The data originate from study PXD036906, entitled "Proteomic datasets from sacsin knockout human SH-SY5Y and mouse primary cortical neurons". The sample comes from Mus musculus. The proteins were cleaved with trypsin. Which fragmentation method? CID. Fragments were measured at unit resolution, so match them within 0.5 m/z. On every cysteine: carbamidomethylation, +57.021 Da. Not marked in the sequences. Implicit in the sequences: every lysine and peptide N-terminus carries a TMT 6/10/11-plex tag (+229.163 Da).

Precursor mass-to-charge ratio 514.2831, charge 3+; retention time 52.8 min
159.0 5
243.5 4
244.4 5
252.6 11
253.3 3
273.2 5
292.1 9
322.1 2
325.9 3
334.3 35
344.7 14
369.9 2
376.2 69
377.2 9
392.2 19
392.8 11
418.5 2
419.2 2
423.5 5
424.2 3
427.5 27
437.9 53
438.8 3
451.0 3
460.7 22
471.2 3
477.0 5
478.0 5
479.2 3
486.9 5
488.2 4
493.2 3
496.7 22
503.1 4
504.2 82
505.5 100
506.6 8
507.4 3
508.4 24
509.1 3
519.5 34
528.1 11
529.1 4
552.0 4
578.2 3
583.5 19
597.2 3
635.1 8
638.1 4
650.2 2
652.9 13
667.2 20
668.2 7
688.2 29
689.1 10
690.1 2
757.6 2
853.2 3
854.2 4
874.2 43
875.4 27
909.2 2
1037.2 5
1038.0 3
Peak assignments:
504.2: y2
376.2: y1
437.9: b5^2
874.2: b5
334.3: y3^2
519.5: b6^2
688.2: b4
427.5: y4^2
508.4: parent-18^3
667.2: y3
583.5: b7^2
344.7: b4^2
252.6: y2^2
528.1: b3
689.1: b4+i
377.2: y1+i
668.2: y3+i
159.0: Imm-W
529.1: b3+i
650.2: y3-17
Sequences that fit:
- GQICWYQK, 98%
Elemental formula: C65[13C]8H111N15[15N]2O17S; Mass error: +0.1 ppm; Matched intensity: 59%; Bond coverage: 5 of 7; Observed mass: 1539.827 Da; Residues the ladder does not order: G1-I3